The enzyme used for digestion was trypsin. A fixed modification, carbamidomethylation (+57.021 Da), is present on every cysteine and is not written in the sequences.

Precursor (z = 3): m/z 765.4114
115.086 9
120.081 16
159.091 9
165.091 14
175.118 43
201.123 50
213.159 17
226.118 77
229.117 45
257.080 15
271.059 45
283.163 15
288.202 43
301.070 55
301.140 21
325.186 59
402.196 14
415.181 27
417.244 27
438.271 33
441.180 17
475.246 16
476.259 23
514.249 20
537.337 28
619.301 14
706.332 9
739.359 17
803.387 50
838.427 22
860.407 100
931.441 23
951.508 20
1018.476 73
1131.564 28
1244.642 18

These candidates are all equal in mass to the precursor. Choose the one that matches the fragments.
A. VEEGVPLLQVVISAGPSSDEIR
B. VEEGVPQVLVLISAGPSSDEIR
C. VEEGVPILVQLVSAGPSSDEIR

It's B: VEEGVPQVLVLISAGPSSDEIR.

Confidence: almost certain
Ions assigned: 175.118 is y1 | 201.123 is a2 | 213.159 is VL internal | 226.118 is PQ internal | 229.117 is b2 | 288.202 is y2 | 325.186 is VPQ internal | 402.196 is y7^2 | 415.181 is b4 | 417.244 is y3 | 438.271 is PQVL internal | 514.249 is b5 | 537.337 is PQVLV internal | 619.301 is y5 | 706.332 is y6 | 739.359 is b7 | 803.387 is y7 | 838.427 is b8 | 860.407 is y8 | 931.441 is y9 | 951.508 is b9 | 1018.476 is y10 | 1131.564 is y11 | 1244.642 is y12